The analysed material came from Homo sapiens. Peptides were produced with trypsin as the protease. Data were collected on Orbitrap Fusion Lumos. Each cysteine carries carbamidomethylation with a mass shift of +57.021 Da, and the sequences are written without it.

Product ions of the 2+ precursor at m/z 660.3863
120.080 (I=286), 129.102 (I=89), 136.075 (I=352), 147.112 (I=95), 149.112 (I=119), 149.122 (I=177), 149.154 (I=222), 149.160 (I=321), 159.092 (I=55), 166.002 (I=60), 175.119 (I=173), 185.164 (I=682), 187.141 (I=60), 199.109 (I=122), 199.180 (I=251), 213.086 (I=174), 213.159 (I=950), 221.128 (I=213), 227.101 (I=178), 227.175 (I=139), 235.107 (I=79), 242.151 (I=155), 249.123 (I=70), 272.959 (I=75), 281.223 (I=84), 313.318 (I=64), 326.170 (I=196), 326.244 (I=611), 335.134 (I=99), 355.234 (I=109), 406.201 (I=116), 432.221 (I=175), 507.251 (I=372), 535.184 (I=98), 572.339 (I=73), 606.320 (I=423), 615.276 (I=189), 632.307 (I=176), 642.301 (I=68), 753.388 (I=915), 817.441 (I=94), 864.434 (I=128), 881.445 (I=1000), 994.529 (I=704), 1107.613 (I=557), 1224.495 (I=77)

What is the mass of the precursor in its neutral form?
Neutral mass: 1318.758 Da; formula: (m/z − 1.00728) × 2.

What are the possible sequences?
VLLLQFVTGSSR, probability 0.99

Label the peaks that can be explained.
881.445 is y8, 213.159 is b2, 753.388 is y7, 994.529 is y9, 185.164 is a2, 326.244 is b3, 1107.613 is y10, 606.320 is y6, 507.251 is y5, 120.080 is immonium F, 199.180 is int LL-CO, 432.221 is y8-H2O²⁺, 175.119 is y1, 242.151 is int LQ, 227.175 is int LL, 406.201 is y4, 355.234 is int LLQ

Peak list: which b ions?
b2 and b3.